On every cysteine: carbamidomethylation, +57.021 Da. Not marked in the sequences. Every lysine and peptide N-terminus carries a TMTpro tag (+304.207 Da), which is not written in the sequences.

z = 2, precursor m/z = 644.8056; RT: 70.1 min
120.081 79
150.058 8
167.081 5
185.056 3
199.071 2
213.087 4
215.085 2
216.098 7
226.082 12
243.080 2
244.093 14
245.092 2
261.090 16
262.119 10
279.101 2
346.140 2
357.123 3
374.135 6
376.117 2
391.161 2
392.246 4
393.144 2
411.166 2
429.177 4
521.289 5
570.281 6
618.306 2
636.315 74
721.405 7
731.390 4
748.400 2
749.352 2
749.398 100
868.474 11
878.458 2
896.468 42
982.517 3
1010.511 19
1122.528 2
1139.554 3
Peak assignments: 150.058 is y1, 279.101 is y2, 393.144 is y3, 392.246 is b1, 521.289 is b2, 636.315 is b3, 749.398 is b4, 896.468 is b5, 1010.511 is b6, 1139.554 is b7, 261.090 is y2-H2O, 376.117 is y3-NH3, 618.306 is b3-H2O, 731.390 is b4-H2O, 878.458 is b5-H2O, 1122.528 is b7-NH3, 721.405 is a4, 868.474 is a5, 982.517 is a6, 216.098 is int NE-CO, 226.082 is int NE-H2O, 244.093 is int NE, 262.119 is int FN, 391.161 is int FNE, 120.081 is imm(F)
Top candidate: SEDLFNEM (prob. 0.99)
Theoretical neutral mass: 1287.5978 Da; From protein: Inositol 1,4,5-trisphosphate-gated calcium channel ITPR1 (Itpr1, P11881); Protein's organism: Mus musculus; Specificity: one end was not made by the enzyme

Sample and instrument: The biological material was derived from Mus musculus. Recorded for this sample: extract: streptavidin-enriched biotinylated proteins; fraction: fraction 1. The proteins underwent trypsin digestion. Note that fragmentation was by HCD.